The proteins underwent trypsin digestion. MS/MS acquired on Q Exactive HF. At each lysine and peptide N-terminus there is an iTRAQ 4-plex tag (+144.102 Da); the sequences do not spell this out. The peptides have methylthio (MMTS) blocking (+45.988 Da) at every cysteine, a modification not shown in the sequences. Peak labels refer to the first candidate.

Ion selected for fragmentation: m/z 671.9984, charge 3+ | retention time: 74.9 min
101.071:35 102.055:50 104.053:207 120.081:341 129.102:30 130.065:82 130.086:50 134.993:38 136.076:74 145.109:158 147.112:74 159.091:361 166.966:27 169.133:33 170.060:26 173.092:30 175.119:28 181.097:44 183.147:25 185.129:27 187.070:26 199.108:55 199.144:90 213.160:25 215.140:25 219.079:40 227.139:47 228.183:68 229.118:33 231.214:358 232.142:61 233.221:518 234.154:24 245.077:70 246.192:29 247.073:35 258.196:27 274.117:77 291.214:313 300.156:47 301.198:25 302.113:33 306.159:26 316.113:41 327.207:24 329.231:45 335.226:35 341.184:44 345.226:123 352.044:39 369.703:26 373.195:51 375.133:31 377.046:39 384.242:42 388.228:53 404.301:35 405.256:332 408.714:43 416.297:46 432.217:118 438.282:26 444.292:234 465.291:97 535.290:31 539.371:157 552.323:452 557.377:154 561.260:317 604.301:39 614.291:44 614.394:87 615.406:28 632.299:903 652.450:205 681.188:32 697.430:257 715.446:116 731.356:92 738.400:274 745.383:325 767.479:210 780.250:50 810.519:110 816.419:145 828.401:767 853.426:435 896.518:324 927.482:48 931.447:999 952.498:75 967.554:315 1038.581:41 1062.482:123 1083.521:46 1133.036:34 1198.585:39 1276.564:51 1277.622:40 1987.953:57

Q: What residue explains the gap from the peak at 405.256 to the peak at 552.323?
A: Between the peaks lies a gap of 147.067, matching phenylalanine (F), for which the residue mass is 147.068.

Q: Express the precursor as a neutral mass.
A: The expression (m/z − 1.00728) × 3 evaluates to 2012.973 Da.

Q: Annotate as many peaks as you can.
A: 291.21 (y1 +K), 405.26 (y2 +N), 552.32 (y3 +F), 738.40 (y4 +W), 369.70 (y4++), 853.43 (y5 +D), 952.50 (y6 +V), 1083.52 (y7 +M), 232.14 (b1 +S), 432.22 (b3 +AE), 561.26 (b4 +E), 632.30 (b5 +A), 745.38 (b6 +L), 816.42 (b7 +A), 931.45 (b8 +D), 1062.48 (b9 +M), 1276.56 (b11 +VD), 388.23 (y2-NH3), 535.29 (y3-NH3), 614.29 (b5-H2O), 604.30 (a5), 185.13 (int. AL), 187.07 (int. AD), 219.08 (int. DM-CO), 247.07 (int. DM), 274.12 (int. DW-CO), 300.16 (int. LAD), 302.11 (int. DW), 102.06 (imm(E)), 104.05 (imm(M)), 120.08 (imm(F)), 159.09 (imm(W)), 145.11 (cleaved tag)

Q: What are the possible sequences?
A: SAEEALADMVDWFNK, probability 99%

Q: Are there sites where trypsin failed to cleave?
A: Missed sites: 0.

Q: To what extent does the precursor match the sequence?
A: theoretical_mz=671.9992; error=-1.2 ppm.

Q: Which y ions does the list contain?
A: y1, y2, y3, y4, y5, y6 and y7.

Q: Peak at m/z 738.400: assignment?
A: The peak at m/z 738.400 belongs to y4, i.e. the last 4 residues (WFNK), charge 1+.